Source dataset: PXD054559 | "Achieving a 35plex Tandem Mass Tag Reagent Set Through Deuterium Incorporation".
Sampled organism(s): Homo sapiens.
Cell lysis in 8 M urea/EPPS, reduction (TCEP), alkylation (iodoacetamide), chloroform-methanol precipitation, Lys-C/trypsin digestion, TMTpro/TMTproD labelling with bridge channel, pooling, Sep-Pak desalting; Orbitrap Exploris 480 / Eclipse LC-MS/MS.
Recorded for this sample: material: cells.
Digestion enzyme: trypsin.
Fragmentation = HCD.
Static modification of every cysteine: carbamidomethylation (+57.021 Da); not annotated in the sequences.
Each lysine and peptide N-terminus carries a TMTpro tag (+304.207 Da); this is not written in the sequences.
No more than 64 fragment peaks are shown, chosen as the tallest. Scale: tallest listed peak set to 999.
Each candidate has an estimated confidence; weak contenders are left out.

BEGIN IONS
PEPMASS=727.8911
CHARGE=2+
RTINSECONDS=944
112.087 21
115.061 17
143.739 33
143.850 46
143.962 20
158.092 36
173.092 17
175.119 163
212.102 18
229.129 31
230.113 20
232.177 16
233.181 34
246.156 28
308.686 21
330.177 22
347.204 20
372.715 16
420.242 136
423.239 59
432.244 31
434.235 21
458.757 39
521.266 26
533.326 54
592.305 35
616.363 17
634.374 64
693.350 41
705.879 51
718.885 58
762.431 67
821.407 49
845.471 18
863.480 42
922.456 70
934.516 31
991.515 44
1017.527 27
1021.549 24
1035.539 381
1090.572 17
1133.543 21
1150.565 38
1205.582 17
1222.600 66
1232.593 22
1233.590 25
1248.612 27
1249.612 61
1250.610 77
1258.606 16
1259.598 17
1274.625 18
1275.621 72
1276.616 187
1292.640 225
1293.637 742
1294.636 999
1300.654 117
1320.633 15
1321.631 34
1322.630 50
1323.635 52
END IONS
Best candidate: DLTQTASSTAR
Match probability: 0.99
Mass error: -1.4 ppm
Intensity explained: 31%
Bond coverage: 10 of 10
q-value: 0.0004
From protein: Myoferlin (MYOF, Q9NZM1)
Observed mass: 1453.768 Da
Residues whose order the peaks leave open: none
Matched peaks: 112.087 = immonium R-NH3 | 158.092 = y1-NH3+ | 175.119 = y1+ | 229.129 = y2-NH3+ | 246.156 = y2+ | 330.177 = y3-NH3+ | 347.204 = y3+ | 420.242 = b1+ | 434.235 = y4+ | 521.266 = y5+ | 533.326 = b2+ | 592.305 = y6+ | 616.363 = b3-H2O+ | 634.374 = b3+ | 693.350 = y7+ | 718.885 = p-H2O++ | 762.431 = b4+ | 821.407 = y8+ | 845.471 = b5-H2O+ | 863.480 = b5+ | 922.456 = y9+ | 934.516 = b6+ | 1017.527 = y10-H2O+ | 1021.549 = b7+ | 1035.539 = y10+ | 1090.572 = b8-H2O+